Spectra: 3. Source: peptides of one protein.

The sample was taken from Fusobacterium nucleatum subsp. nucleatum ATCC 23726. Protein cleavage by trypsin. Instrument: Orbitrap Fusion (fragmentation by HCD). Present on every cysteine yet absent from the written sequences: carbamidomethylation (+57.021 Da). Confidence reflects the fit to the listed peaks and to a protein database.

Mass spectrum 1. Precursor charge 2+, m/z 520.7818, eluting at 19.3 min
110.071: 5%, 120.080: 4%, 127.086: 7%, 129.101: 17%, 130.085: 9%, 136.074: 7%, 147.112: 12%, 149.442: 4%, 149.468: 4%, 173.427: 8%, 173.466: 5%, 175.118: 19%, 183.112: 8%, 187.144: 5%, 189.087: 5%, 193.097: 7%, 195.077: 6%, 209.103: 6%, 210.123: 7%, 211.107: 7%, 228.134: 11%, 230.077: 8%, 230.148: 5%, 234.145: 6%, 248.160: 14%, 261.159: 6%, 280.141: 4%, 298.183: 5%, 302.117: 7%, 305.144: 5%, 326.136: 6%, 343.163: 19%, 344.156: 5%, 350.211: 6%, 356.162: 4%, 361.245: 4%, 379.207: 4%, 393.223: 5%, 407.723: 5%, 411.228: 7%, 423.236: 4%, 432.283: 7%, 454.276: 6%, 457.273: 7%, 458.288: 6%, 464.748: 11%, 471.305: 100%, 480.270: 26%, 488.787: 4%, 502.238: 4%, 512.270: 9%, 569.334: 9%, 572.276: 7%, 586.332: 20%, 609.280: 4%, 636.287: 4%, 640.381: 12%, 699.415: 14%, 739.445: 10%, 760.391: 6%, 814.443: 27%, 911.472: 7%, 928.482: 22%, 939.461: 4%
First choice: [Delta:H(2)C(2)]-QM[Oxidation]VAHALTK
Probability correct: 90%
Assigned peaks: 129.101: y1-H2O, 248.160: y2, 147.112: y1, 640.381: y6, 739.445: y7, 569.334: y5, 130.085: y1-NH3, 512.270: p-NH3++, 432.283: y4, 302.117: b2, 127.086: a1, 305.144: b5++, 110.071: Imm-H, 230.148: y2-H2O, 609.280: b5, 361.245: y3

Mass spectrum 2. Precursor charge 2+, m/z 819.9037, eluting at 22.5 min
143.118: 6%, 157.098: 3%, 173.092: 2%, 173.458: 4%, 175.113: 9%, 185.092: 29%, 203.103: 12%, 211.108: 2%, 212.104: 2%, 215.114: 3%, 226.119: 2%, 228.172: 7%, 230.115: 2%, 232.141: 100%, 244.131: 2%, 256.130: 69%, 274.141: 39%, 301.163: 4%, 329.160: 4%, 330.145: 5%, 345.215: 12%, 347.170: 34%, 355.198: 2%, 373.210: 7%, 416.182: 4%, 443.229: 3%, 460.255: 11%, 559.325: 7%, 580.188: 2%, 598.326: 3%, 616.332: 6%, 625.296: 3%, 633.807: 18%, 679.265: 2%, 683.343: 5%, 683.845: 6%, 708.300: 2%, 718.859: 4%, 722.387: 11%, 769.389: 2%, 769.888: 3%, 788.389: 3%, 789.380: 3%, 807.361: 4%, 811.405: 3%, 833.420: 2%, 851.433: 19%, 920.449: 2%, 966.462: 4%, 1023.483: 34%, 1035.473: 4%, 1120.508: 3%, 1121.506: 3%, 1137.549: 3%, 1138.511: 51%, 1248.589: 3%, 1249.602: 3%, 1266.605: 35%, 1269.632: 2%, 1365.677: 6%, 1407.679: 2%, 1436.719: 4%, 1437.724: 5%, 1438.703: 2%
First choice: TTAVKDGDEYVLN[Deamidated]GR
Probability correct: 99%
Assigned peaks: 232.141: y2, 256.130: b3-H2O, 1138.511: y10, 274.141: b3, 1266.605: y11, 1023.483: y9, 347.170: y3, 185.092: b2-H2O, 851.433: y7, 633.807: y11++, 345.215: a4, 203.103: b2, 722.387: y6, 460.255: y4, 228.172: int(VK), 373.210: b4, 559.325: y5, 616.332: b6, 1365.677: y12, 683.845: y12++ 13C, 683.343: y12++, 330.145: y3-NH3, 1437.724: y13 13C, 966.462: y8, 329.160: y3-H2O, 718.859: y13++, 1436.719: y13, 416.182: int(KDGD), 1249.602: y11-H2O 13C, 788.389: b8, 215.114: y2-NH3, 1121.506: y10-H2O 13C, 1248.589: y11-H2O, 769.888: y14++ 13C, 443.229: y4-NH3, 598.326: b6-H2O, 1120.508: y10-H2O, 811.405: p-NH3++, 625.296: y11-NH3++, 355.198: b4-H2O, 173.092: int(TA), 244.131: int(KD), 769.389: y14++, 833.420: y7-H2O, 1407.679: b13

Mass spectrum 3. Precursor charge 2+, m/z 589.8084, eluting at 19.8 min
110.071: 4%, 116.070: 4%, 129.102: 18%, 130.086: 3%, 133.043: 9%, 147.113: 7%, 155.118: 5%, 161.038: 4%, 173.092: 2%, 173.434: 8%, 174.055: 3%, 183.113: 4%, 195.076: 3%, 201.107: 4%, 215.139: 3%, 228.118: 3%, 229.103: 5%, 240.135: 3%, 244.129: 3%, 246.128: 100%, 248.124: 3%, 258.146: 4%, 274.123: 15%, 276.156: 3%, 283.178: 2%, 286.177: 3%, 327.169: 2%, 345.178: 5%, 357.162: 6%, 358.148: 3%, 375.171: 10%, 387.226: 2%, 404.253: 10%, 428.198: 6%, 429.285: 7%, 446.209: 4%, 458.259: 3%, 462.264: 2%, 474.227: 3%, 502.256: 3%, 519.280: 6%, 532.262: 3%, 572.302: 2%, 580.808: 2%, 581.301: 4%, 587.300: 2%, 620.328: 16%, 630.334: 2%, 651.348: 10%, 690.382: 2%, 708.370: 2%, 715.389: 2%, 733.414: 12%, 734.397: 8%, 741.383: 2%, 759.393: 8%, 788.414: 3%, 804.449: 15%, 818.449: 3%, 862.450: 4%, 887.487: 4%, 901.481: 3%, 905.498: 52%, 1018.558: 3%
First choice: CITAITDKEK
Probability correct: 99%
Assigned peaks: 246.128: a2, 905.498: y8, 129.102: y1-H2O, 620.328: y5, 274.123: b2, 804.449: y7, 733.414: y6, 404.253: y3, 375.171: b3, 133.043: a1, 147.113: y1, 357.162: b3-H2O, 428.198: b4-H2O, 519.280: y4, 345.178: int(TDK), 446.209: b4, 887.487: y8-H2O, 581.301: p-NH3++, 258.146: y2-H2O, 276.156: y2, 286.177: int(ITA), 130.086: y1-NH3, 244.129: int(DK), 502.256: y4-NH3, 215.139: int(IT), 580.808: p-H2O++, 173.092: int(TA), 387.226: y3-NH3, 327.169: int(TDK-H2O)

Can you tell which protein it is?
Acyl-CoA dehydrogenase, C-terminal domain protein (acdA, D5REL3).

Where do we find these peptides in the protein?
TTAVKDGDEYVLNGR (137-151), CITAITDKEK (165-174), QMVAHALTK (295-303).

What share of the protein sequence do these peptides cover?
The protein has 378 residues and they cover 34 of them (9%).